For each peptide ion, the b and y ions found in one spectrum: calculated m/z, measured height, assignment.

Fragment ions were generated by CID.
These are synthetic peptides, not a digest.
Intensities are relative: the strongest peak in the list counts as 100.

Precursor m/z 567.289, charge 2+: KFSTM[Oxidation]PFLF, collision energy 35
166.086 16 y1
276.171 5 b2
279.170 17 y2
306.147 1 b5^2+
354.673 1 b6^2+
363.203 3 b3
426.239 1 y3
428.207 24 b7^2+
464.250 5 b4
484.749 74 b8^2+
523.292 81 y4
611.286 77 b5
670.327 5 y5
708.339 1 b6
771.375 2 y6
855.407 36 b7
858.407 4 y7
968.491 100 b8
1005.475 1 y8

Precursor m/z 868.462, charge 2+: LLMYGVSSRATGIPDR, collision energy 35
290.146 1 y2
358.216 2 b3
387.199 19 y3
443.249 1 y8^2+
486.765 3 y9^2+
500.283 4 y4
504.271 1 b9^2+
521.279 1 b4
530.281 4 y10^2+
557.304 9 y5
578.301 3 b5
579.815 3 y11^2+
590.313 2 b11^2+
608.326 4 y12^2+
618.824 3 b12^2+
658.352 11 y6
675.366 2 b13^2+
677.369 3 b6
689.857 6 y13^2+
723.892 4 b14^2+
729.389 18 y7
755.378 13 y14^2+
764.401 2 b7
781.406 5 b15^2+
851.433 33 b8
885.490 2 y8
972.522 2 y9
1007.534 12 b9
1059.554 3 y10
1078.571 5 b10
1158.623 1 y11
1179.619 6 b11
1215.644 2 y12
1236.641 9 b12
1349.725 48 b13
1378.707 1 y13
1446.777 2 b14
1509.748 1 y14
1561.804 100 b15

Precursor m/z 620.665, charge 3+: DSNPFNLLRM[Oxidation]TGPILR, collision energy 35
175.119 1 y1
201.147 1 y3^2+
203.066 2 b2
249.674 3 y4^2+
278.184 1 y5^2+
288.203 1 y2
317.109 3 b3
328.708 1 y6^2+
401.287 1 y3
402.226 1 y7^2+
414.162 1 b4
498.340 37 y4
555.361 22 y5
561.230 2 b5
593.360 6 y10^2+
650.382 14 y11^2+
653.316 16 b11^2+
656.409 5 y6
675.273 2 b6
681.827 32 b12^2+
723.916 12 y12^2+
730.354 1 b13^2+
772.443 100 y13^2+
786.896 2 b14^2+
788.357 4 b7
803.444 13 y7
829.464 38 y14^2+
843.438 2 b15^2+
901.441 4 b8
959.545 1 y8
1057.542 1 b9
1072.630 1 y9
1185.714 1 y10
1204.578 1 b10
1305.626 1 b11
1362.647 1 b12

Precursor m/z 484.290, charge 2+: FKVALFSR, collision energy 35
175.119 1 y1
262.151 2 y2
276.171 32 b2
280.184 1 b5^2+
375.239 16 b3
397.234 1 b7^2+
409.219 10 y3
410.756 10 y7^2+
446.276 5 b4
522.303 10 y4
559.360 6 b5
593.341 48 y5
692.409 100 y6
706.429 2 b6
793.461 1 b7
820.504 1 y7